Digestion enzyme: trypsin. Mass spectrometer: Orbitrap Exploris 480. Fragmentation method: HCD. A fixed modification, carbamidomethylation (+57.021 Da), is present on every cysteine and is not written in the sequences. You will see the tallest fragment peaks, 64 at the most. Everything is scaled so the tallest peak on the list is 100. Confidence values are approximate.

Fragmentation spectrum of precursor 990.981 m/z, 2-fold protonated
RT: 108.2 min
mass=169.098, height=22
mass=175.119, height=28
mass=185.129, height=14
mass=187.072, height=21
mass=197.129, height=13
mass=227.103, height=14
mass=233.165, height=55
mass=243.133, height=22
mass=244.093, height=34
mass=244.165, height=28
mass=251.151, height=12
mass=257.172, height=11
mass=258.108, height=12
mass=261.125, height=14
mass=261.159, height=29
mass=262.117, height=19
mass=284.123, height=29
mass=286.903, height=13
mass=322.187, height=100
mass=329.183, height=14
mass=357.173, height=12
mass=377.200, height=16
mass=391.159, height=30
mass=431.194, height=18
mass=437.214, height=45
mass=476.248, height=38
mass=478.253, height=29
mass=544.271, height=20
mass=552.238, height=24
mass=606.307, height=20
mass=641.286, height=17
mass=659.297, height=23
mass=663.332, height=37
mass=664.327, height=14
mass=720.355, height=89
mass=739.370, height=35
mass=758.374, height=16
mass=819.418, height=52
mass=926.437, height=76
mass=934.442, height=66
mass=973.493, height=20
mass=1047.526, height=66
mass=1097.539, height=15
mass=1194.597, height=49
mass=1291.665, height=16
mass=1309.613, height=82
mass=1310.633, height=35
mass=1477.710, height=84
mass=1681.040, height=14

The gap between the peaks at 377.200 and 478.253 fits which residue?
Gap: 101.053 | Match: threonine (T) | Residue mass: 101.048

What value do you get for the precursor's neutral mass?
It comes to 1979.947 Da, via (m/z − 1.00728) × 2.

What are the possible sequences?
#1 LFGGEPAN[Deamidated]FLDVGGGATTEK, probability 99%

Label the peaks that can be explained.
720.36: y8
1477.71: y15
1309.61: y13
1047.53: b10
934.44: b9
233.17: a2
819.42: y9
1194.60: y12
663.33: y7
739.37: y15++
244.09: internal GGE
391.16: internal FGGE
261.16: b2
478.25: y4
284.12: internal GEP
169.10: internal PA
187.07: internal GE
606.31: y6
544.27: internal PAN[Deamidated]FL
262.12: internal FGG
431.19: internal PAN[Deamidated]F
377.20: y3
227.10: internal EP

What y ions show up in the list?
y3, y4, y6, y7, y8, y9, y12, y13 and y15.